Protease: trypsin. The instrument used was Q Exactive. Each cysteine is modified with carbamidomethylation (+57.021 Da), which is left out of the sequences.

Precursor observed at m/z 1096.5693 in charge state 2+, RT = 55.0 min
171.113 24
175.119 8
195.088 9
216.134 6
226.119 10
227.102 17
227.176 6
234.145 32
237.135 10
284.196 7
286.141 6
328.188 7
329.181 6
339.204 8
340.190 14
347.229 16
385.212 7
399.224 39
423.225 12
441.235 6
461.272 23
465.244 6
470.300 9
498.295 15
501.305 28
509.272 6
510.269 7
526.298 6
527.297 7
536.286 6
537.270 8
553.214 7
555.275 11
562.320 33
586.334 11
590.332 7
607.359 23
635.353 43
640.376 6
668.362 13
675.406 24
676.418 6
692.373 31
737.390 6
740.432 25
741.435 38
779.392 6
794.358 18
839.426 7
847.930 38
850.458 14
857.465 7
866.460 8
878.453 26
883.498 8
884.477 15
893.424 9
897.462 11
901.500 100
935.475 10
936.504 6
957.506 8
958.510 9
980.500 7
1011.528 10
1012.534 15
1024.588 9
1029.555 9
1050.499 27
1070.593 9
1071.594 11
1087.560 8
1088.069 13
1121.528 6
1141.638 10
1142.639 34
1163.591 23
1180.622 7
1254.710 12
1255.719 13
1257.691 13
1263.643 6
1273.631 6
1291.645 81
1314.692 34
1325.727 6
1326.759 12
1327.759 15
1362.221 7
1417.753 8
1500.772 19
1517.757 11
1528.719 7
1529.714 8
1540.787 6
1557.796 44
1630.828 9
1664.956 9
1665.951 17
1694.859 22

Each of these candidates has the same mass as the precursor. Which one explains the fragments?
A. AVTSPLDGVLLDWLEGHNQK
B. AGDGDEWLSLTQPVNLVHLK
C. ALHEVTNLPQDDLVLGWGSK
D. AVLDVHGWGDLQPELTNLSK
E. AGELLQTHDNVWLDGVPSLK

AVLDVHGWGDLQPELTNLSK, choice D.

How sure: 0.99
Fragment matches:
| m/z | ion |
|---|---|
| 234.145 | y2 |
| 347.229 | y3 |
| 461.272 | y4 |
| 562.320 | y5 |
| 675.406 | y6 |
| 901.500 | y8 |
| 1029.555 | y9 |
| 1142.639 | y10 |
| 1314.692 | y12 |
| 1500.772 | y13 |
| 1557.796 | y14 |
| 779.392 | y14++ |
| 1694.859 | y15 |
| 847.930 | y15++ |
| 897.462 | y16++ |
| 1011.528 | y18++ |
| 171.113 | b2 |
| 284.196 | b3 |
| 399.224 | b4 |
| 498.295 | b5 |
| 635.353 | b6 |
| 692.373 | b7 |
| 878.453 | b8 |
| 935.475 | b9 |
| 1050.499 | b10 |
| 1163.591 | b11 |
| 1291.645 | b12 |
| 1630.828 | b15 |
| 216.134 | y2-H2O |
| 883.498 | y8-H2O |
| 884.477 | y8-NH3 |
| 1012.534 | y9-NH3 |
| 1273.631 | b12-H2O |
| 470.300 | a5 |
| 607.359 | a6 |
| 850.458 | a8 |
| 1263.643 | a12 |
| 1087.560 | p-H2O++ |
| 1088.069 | p-NH3++ |
| 195.088 | int HG |
| 226.119 | int QP |
| 227.102 | int PE |
| 237.135 | int VH |
| 286.141 | int GDL |
| 328.188 | int VLD |
| 329.181 | int LTN |
| 339.204 | int LQP |
| 340.190 | int PEL |
| 441.235 | int PELT |
| 465.244 | int LDVH |
| 555.275 | int PELTN |
| 668.362 | int PELTNL |